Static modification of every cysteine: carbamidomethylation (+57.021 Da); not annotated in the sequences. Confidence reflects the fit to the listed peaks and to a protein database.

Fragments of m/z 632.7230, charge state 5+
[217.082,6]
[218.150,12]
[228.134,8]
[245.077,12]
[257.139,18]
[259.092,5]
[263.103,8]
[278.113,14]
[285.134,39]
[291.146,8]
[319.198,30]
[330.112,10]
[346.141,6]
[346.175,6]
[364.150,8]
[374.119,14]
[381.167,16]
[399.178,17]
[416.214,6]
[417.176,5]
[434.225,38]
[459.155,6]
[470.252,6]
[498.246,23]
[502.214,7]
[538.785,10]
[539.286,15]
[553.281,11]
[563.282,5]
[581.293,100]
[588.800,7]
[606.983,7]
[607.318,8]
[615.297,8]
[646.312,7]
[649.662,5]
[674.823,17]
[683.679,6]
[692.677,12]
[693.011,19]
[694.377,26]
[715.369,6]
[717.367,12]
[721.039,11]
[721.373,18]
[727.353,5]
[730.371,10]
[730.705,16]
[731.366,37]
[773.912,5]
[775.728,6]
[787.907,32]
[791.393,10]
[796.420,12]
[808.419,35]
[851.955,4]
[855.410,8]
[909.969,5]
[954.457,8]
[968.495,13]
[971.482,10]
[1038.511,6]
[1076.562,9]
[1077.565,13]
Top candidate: HFNVTQAGIHADGLLKDEEIYNIFDTAK 99%
Mods: none; Formula: C142H215N37O45; Precursor error: +3.6 ppm; Matched intensity: 79%; Source protein: Pyruvate carboxyltransferase (Cthe_3157, A3DK73); Position in protein: 350-377; Species: Acetivibrio thermocellus; Precursor neutral mass: 3158.579 Da; Order not fixed by the main ion series: H1-F2, T5-Q6, A7-G8, D17-E18, A27-K28
Fragment annotation: 581.29 is y5, 285.13 is b2, 434.23 is y4, 731.37 is b14²⁺, 808.42 is y7, 787.91 is b15²⁺, 319.20 is y3, 694.38 is y6, 498.25 is b4, 693.01 is b19³⁺ M+1, 257.14 is a2, 674.82 is b13²⁺, 399.18 is b3, 730.71 is b20³⁺ M+1, 381.17 is b3-H2O, 278.11 is int YN, 374.12 is int DEE, 968.50 is b9, 218.15 is y2, 245.08 is int DE, 692.68 is b19³⁺, 553.28 is b10²⁺, 730.37 is b20³⁺, 791.39 is y7-NH3, 971.48 is y8, 954.46 is y8-NH3, 228.13 is int NI, 364.15 is int FDT, 855.41 is b8, 263.10 is int FD, 646.31 is b12²⁺, 588.80 is b11²⁺, 502.21 is int KDEE, 217.08 is int DT, 346.14 is int FDT-H2O, 470.25 is a4, 1038.51 is b19²⁺, 416.21 is y4-H2O, 563.28 is y5-H2O, 727.35 is b6, 259.09 is int EE, 649.66 is b18³⁺, 851.96 is b16²⁺

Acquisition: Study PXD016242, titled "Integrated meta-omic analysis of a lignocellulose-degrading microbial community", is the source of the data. Sample conditions: organism: SEM1b microbial consortium (Ruminiclostridium thermocellum, Coprothermobacter proteolyticus, Methanothermobacter thermautotrophicus and others); material: cells from culture; medium: spruce cellulose medium; time: 23 h. Proteins were digested with trypsin. Which instrument and fragmentation? Q Exactive and HCD.